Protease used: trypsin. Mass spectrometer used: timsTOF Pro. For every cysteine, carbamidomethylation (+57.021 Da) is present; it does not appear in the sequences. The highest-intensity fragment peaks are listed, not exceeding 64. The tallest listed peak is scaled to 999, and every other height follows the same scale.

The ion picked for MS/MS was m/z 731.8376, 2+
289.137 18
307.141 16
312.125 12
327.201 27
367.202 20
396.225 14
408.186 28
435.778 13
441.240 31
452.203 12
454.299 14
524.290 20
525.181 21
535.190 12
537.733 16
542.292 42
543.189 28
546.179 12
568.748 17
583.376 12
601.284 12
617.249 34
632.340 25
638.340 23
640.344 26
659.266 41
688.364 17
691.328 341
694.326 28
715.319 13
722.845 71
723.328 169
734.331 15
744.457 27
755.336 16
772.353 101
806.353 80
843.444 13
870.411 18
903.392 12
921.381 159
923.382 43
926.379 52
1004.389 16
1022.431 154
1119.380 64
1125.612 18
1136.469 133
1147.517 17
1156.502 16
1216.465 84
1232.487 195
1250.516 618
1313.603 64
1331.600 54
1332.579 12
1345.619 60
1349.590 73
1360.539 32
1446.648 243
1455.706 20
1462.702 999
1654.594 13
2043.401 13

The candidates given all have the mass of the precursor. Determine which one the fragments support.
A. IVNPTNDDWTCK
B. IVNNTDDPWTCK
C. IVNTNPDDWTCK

Select B (IVNNTDDPWTCK). Matched b and y ions per candidate: 7 for A, 14 for B and 9 for C.

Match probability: 0.99
Fragment assignments:
  307.141 y2
  408.186 y3
  691.328 y5
  806.353 y6
  921.381 y7
  1022.431 y8
  1136.469 y9
  568.748 y9²⁺
  1250.516 y10
  1349.590 y11
  327.201 b3
  441.240 b4
  542.292 b5
  772.353 b7
  1232.487 y10-H2O
  617.249 y10-NH3²⁺
  1332.579 y11-NH3
  524.290 b5-H2O
  723.328 precursor-NH3²⁺